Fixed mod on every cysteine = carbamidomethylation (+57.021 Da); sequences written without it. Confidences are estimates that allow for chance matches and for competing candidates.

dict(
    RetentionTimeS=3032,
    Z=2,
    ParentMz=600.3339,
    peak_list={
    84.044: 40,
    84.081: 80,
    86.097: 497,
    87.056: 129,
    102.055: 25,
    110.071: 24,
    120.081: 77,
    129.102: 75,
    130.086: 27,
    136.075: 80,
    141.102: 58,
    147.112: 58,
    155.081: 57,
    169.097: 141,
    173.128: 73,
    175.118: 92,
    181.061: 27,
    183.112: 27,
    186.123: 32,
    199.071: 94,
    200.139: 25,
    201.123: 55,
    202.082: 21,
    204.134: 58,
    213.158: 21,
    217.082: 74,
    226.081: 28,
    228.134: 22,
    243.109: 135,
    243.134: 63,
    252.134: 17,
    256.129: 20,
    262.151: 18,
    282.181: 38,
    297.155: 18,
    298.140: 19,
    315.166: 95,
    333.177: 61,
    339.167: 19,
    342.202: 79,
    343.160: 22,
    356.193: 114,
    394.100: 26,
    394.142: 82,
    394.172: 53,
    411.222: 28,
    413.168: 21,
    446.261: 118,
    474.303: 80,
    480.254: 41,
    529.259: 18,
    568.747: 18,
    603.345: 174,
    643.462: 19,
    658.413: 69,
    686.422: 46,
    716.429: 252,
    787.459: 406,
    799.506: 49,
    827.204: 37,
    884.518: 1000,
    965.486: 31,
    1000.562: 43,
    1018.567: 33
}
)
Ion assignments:
| m/z | ion |
|---|---|
| 175.118 | y1 |
| 262.151 | y2 |
| 474.303 | y4 |
| 603.345 | y5 |
| 716.429 | y6 |
| 787.459 | y7 |
| 884.518 | y8 |
| 217.082 | b2 |
| 199.071 | b2-H2O |
| 298.140 | b3-H2O |
| 102.055 | a1 |
| 141.102 | int(PA-CO) |
| 169.097 | int(PA) |
| 213.158 | int(VI) |
| 243.134 | int(IE) |
| 282.181 | int(PAI) |
| 342.202 | int(IEV) |
| 411.222 | int(PAIE) |
| 84.044 | imm(E-H2O) |
| 86.097 | imm(L/I) |
Rank 1: ESVPAIEVISR
How sure: firm
Mods: none
Theoretical neutral mass: 1198.6558 Da
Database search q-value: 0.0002
Organism: Schistosoma mansoni
Observed mass: 1198.653 Da
Residues the ladder does not order: E1-S2, V8-I9
Probable co-eluting peptide: LSNVELVIEGK (2+, m/z 600.84): y1 147.112, b2 201.123, y2 204.134, b3 315.166, y3 333.177, y4 446.261, y6 658.413, y9 1000.562

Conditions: The material is from Schistosoma mansoni. Experimental condition: material: esophageal fragment of adult worm; time: adult, 45 days after mouse infection. Digestion was done with trypsin. Note that the instrument was Q Exactive HF.